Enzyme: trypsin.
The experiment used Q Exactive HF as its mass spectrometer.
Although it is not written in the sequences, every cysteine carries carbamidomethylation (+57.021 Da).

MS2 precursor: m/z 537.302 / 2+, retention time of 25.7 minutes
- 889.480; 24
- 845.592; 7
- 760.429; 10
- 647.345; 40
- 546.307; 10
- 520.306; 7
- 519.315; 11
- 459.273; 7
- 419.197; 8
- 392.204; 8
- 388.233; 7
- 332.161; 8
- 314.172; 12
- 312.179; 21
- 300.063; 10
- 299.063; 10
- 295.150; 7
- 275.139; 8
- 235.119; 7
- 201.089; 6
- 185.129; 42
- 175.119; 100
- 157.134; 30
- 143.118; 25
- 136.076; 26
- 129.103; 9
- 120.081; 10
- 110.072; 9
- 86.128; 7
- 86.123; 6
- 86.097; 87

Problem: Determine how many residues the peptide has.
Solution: Number of residues: 11.

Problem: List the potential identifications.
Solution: IAELTSAAAAR, secure, 99%

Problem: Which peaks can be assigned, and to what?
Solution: 86.097 is imm L/I, 157.134 is a2, 175.119 is y1, 185.129 is b2, 201.089 is int. AE, 314.172 is b3, 388.233 is y4, 459.273 is y5, 546.307 is y6, 647.345 is y7, 760.429 is y8, 889.480 is y9

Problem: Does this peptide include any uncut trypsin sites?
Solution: No.

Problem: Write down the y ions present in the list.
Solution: y1, y4, y5, y6, y7, y8 and y9.

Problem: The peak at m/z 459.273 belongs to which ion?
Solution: The ion at m/z 459.273 is y5, corresponding to the last 5 residues (AAAAR), charge 1+.

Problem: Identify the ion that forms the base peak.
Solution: m/z: 175.119 | Ion: y1 | Description: the last residue (R), charge 1+